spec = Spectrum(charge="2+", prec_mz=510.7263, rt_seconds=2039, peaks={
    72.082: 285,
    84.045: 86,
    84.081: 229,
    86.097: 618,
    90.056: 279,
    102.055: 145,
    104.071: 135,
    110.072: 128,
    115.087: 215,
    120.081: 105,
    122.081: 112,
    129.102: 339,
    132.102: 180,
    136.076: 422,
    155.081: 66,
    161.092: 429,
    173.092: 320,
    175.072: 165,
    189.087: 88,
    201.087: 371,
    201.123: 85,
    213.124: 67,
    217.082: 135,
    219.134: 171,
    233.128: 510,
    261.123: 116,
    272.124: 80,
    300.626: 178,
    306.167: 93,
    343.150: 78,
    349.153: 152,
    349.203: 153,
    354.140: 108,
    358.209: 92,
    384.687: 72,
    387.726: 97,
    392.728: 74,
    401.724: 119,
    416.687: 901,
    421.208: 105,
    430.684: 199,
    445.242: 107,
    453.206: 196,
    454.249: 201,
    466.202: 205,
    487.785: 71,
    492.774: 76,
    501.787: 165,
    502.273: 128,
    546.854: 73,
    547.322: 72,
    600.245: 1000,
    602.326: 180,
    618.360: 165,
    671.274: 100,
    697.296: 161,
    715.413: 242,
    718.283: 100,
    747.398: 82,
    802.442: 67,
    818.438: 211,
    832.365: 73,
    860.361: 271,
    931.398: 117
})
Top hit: SEHVM[Oxidation]PYAA
Certainty: 0.99
Other contenders: none found
Modified residues: oxidation on M5
Molecular formula: C44H65N11O15S
Matched intensity: 39%
Cleavages seen: 7 of 8
Source protein: Glutamate receptor ionotropic, NMDA 2A (GRIN2A, Q12879)
Species: Homo sapiens
Labelled peaks: 72.082 is imm. V; 84.045 is imm. E-H2O; 90.056 is y(1); 102.055 is imm. E; 110.072 is imm. H; 136.076 is imm. Y; 161.092 is y(2); 189.087 is a(2); 217.082 is b(2); 300.626 is b(5) 2+; 349.153 is b(6) 2+; 354.140 is b(3); 421.208 is y(4); 430.684 is b(7) 2+; 453.206 is b(4); 466.202 is b(8) 2+; 600.245 is b(5); 697.296 is b(6); 832.365 is a(7); 860.361 is b(7); 931.398 is b(8)

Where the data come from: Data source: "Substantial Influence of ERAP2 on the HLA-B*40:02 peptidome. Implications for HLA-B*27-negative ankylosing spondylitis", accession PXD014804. Taxon: Homo sapiens. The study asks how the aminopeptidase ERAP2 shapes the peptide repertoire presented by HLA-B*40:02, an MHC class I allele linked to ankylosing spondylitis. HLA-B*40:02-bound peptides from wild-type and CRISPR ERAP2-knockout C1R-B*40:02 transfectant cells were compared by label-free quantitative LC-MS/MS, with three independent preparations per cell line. The peptides were not produced by a protease digestion step. Data were collected with HCD fragmentation on Q Exactive.